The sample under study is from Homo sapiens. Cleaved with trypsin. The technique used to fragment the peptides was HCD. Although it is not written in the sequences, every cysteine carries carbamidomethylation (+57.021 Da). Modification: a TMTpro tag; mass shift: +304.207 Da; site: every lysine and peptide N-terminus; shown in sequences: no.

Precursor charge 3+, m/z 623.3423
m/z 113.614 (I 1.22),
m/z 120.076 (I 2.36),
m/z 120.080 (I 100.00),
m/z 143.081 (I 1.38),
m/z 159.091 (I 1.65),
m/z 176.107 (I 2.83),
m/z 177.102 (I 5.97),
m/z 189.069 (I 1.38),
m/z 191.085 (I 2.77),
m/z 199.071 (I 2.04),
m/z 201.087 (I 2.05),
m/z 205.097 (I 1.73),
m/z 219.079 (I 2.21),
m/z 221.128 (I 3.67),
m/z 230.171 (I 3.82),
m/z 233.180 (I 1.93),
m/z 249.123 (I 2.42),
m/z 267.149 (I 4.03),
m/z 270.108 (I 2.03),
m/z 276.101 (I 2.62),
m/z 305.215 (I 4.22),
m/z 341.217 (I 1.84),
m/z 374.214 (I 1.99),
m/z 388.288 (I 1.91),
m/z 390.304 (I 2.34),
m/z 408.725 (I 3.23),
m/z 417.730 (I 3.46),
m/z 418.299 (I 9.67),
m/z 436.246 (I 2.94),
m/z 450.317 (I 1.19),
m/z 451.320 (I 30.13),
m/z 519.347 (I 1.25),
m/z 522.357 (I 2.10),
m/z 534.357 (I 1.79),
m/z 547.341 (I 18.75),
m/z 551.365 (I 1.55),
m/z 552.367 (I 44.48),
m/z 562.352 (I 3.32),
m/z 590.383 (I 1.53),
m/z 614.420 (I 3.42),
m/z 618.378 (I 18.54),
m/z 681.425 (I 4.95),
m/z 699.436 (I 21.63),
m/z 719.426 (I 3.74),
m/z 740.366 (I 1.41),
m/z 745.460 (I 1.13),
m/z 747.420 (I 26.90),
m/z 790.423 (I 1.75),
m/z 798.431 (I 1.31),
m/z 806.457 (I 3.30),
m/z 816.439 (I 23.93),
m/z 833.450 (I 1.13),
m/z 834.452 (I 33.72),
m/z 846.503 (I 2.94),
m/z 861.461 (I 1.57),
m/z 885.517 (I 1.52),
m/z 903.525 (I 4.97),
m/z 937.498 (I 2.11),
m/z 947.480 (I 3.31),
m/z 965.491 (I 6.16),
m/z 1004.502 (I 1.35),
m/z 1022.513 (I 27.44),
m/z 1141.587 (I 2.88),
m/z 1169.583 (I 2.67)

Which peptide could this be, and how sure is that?
LEAESMGFFTK - confident, 99%

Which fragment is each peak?
120.08	immonium F
552.37	y2
834.45	b5
451.32	y1
1022.51	b7
747.42	b4
816.44	b5-H2O
699.44	y3
547.34	b2
618.38	b3
418.30	b1
965.49	b6
177.10	internal GF-CO
903.53	y5
681.43	y3-H2O
305.22	whole tag
719.43	a4
221.13	internal FT-CO
947.48	b6-H2O
806.46	a5
846.50	y4
1141.59	a8
191.09	internal SM-CO
1169.58	b8
276.10	internal SMG
249.12	internal FT
390.30	a1
219.08	internal SM
937.50	a6
201.09	internal EA
341.22	y3-H2O++
534.36	y2-H2O
205.10	internal GF
590.38	a3
885.52	y5-H2O
189.07	internal MG
1004.50	b7-H2O
519.35	a2

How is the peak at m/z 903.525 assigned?
Ion: y5. m/z: 903.525. Corresponds to the last 5 residues (GFFTK), charge 1+.